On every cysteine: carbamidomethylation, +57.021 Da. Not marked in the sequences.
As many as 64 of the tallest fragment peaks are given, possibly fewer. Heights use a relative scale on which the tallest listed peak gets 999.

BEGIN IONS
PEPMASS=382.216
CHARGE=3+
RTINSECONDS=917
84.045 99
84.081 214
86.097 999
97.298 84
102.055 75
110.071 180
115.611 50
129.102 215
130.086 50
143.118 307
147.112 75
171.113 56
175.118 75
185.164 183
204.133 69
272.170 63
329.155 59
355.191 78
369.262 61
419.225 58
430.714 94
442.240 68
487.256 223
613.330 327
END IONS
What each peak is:
immonium E-H2O	84.05
immonium K-NH3	84.08
immonium L/I	86.10
immonium E	102.06
y1-H2O	129.10
y1-NH3	130.09
y1	147.11
y2	204.13
b3	369.26
y4	419.23
b5	613.33
Candidate: RVLEDIQSGK (confidence 99%)
Formula: C48H85N15O17 | Theoretical neutral mass: 1143.6248 Da | Intensity explained: 60% | Backbone bonds with an ion: 5 of 9 | Protein match: Ketol-acid reductoisomerase (NADP(+)) (ilvC, B8GXW2) | Organism: Caulobacter vibrioides

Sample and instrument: The analysed material came from Caulobacter vibrioides. Digestion: trypsin. How were the spectra acquired? On Q Exactive Plus, using HCD.